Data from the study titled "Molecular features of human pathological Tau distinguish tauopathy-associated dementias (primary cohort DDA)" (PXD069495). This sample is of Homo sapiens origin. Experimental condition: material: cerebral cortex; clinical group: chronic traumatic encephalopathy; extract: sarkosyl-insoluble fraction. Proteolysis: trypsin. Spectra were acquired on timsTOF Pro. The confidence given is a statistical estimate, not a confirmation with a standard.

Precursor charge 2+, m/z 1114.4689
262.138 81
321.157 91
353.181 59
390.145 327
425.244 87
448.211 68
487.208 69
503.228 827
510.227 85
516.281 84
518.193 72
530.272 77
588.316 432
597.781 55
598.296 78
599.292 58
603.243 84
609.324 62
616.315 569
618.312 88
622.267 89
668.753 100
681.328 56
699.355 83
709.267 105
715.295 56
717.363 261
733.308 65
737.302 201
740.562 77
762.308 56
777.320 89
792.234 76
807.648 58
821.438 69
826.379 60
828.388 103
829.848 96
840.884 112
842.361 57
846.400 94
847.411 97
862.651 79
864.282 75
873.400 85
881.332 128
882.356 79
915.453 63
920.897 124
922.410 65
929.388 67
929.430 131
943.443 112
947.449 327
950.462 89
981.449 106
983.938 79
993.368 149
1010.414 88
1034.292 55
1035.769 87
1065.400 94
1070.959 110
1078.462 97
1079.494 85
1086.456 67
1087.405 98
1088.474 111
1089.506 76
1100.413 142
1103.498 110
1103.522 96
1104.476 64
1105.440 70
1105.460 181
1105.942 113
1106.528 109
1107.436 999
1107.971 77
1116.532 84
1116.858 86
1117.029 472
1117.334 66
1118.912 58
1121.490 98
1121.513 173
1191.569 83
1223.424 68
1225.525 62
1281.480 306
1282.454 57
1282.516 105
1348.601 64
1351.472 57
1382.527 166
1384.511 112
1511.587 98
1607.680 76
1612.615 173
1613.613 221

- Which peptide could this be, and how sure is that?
  SC[Propionamide]QLITETC[Propionamide]PEGSDC[Propionamide]GESR
Posterior probability: 0.99
Other contenders: none

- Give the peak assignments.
  448.211: y4, 622.267: y5 +C[Propionamide], 737.302: y6 +D, 881.332: y8 +GS, 1107.436: y10 +PE, 1281.480: y11 +C[Propionamide], 1382.527: y12 +T, 1511.587: y13 +E, 1612.615: y14 +T, 983.938: y17(2+) +QLI, 1070.959: y18(2+) +C[Propionamide], 390.145: b3 +SC[Propionamide]Q, 503.228: b4 +L, 616.315: b5 +I, 717.363: b6 +T, 846.400: b7 +E, 947.449: b8 +T, 1121.490: b9 +C[Propionamide], 993.368: y9-17, 598.296: b5-18, 599.292: b5-17, 699.355: b6-18, 828.388: b7-18, 929.430: b8-18, 1103.498: b9-18, 1104.476: b9-17, 588.316: a5, 1105.460: parent-18(2+), 1105.942: parent-17(2+), 847.411: b7 isotope, 1613.613: y14 isotope

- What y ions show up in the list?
  y4, y5, y6, y8, y10, y11, y12, y13, y14, y17 and y18.

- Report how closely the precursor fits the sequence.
  The calculated m/z is 1114.4668, so the error is +1.8 ppm.

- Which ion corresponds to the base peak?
  m/z 1107.436 is labelled y10, which refers to the last 10 residues (PEGSDCGESR), charge 1+.

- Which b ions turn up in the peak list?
  b3, b4, b5, b6, b7, b8 and b9.